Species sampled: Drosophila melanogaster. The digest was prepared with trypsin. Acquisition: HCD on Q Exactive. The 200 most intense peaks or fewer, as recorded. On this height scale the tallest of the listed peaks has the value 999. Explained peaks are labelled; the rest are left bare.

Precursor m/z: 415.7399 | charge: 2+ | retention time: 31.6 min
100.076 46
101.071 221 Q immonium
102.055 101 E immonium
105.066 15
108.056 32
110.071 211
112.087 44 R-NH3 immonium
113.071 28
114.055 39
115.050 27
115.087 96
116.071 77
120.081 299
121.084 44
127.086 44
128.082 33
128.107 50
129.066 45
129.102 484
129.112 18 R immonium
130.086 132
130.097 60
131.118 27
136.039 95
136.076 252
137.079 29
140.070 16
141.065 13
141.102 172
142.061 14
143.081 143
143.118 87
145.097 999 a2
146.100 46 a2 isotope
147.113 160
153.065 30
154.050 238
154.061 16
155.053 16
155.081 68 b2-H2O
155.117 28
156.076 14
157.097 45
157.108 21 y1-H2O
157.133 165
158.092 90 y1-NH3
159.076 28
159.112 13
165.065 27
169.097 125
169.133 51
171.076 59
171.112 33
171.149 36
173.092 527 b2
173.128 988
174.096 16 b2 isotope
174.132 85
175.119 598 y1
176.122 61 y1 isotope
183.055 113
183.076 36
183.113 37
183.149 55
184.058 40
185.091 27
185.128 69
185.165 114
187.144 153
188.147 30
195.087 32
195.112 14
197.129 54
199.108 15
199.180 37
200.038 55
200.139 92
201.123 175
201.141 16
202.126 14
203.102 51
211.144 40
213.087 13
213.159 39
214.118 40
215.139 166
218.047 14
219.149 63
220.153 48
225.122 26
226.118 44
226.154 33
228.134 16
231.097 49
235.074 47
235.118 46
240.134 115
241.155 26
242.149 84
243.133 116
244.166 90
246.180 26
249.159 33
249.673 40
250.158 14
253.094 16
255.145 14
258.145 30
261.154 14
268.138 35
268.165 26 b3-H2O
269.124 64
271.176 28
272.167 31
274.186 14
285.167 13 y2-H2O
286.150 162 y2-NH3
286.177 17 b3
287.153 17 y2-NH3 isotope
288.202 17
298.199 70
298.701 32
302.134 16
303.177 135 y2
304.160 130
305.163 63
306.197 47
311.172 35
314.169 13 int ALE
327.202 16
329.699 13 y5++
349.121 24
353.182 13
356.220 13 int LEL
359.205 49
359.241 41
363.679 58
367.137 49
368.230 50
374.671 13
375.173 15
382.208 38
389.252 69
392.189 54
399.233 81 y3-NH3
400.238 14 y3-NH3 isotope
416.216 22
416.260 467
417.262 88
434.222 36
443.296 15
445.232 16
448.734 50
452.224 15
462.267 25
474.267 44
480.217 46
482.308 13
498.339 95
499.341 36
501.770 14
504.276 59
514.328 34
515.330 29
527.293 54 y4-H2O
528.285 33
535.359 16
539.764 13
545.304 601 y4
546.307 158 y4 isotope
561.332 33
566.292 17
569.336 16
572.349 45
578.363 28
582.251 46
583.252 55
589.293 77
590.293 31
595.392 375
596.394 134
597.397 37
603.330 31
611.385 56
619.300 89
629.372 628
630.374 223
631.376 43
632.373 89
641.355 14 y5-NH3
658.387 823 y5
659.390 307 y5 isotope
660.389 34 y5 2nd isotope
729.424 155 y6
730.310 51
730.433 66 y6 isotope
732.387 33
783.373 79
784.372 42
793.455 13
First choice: TALELQR
Match probability: 98%
Formula: C35H63N11O12
Calculated monoisotopic mass: 829.4658 Da
Precursor error: -0.6 ppm
Intensity explained: 32%
Bond coverage: 5 of 6
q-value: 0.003
Measured neutral mass: 829.465 Da